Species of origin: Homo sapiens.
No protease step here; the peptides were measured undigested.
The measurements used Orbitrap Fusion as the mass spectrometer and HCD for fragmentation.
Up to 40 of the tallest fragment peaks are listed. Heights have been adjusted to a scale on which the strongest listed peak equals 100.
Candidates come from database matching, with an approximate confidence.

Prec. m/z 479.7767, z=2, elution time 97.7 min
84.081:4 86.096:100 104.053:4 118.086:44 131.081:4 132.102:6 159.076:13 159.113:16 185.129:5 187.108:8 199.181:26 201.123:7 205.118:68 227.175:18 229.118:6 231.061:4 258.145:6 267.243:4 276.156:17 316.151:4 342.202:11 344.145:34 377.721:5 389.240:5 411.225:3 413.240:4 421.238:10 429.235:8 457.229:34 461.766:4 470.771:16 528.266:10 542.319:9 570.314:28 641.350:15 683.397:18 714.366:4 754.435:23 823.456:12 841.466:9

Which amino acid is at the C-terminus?
Valine (V)

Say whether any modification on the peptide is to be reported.
Negative.

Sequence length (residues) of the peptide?
Residues: 9.

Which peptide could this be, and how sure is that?
#1 ILDDIIASV	secure, 99%

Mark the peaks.
86.096 = imm(L/I), 118.086 = y1+, 131.081 = AS-CO internal, 159.076 = AS internal, 185.129 = IA internal, 187.108 = y2-H2O+, 199.181 = a2+, 201.123 = LD-CO internal, 205.118 = y2+, 227.175 = b2+, 229.118 = LD internal, 231.061 = DD internal, 258.145 = y3-H2O+, 276.156 = y3+, 342.202 = b3+, 344.145 = LDD internal, 389.240 = y4+, 413.240 = DIIA internal, 429.235 = a4+, 457.229 = b4+, 470.771 = p-H2O++, 542.319 = a5+, 570.314 = b5+, 683.397 = b6+, 714.366 = y7-H2O+, 754.435 = b7+, 823.456 = b8-H2O+, 841.466 = b8+

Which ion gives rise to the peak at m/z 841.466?
The m/z 841.466 peak is b8+, meaning the first 8 residues (ILDDIIAS), charge 1+.

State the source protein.
Probable JmjC domain-containing histone demethylation protein 2C (JMJD1C, Q15652), residues 2108 to 2116.